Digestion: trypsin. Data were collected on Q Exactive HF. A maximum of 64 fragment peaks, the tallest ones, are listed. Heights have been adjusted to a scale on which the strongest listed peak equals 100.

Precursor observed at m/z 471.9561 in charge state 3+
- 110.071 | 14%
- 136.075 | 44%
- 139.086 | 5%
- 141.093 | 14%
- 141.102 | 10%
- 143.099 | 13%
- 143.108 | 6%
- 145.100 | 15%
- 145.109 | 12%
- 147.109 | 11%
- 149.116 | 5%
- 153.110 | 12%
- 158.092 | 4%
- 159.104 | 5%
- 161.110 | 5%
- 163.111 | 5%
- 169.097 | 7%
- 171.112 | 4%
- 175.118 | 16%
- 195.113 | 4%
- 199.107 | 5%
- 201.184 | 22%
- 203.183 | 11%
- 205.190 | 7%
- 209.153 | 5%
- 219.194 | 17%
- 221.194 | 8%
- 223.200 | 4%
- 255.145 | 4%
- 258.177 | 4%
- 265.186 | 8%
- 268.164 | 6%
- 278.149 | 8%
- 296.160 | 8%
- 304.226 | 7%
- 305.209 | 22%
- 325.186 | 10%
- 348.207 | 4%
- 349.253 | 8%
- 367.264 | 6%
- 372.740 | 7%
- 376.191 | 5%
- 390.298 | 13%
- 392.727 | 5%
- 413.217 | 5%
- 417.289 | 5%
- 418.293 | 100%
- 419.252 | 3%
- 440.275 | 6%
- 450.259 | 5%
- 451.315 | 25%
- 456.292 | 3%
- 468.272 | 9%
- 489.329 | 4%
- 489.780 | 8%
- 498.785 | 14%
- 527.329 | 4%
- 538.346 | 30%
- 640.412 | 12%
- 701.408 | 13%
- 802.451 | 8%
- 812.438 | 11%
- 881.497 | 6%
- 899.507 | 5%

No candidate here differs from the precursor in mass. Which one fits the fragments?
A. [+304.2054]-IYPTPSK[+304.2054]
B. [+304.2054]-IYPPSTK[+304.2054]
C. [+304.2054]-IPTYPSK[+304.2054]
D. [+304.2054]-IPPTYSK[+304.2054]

D, [+304.2054]-IPPTYSK[+304.2054].

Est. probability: 0.99
Identified fragments:
b1	418.293
imm(Y)	136.075
y2	538.346
y1	451.315
whole tag	305.209
y6++	498.785
y3	701.408
a1	390.298
y6-H2O++	489.780
internal PPT	296.160
y4	802.451
internal PPT-H2O	278.149
y5-H2O	881.497
y4-H2O++	392.727
y5++	450.259
y5	899.507
internal PT	199.107
internal PP	195.113
internal PT-CO	171.112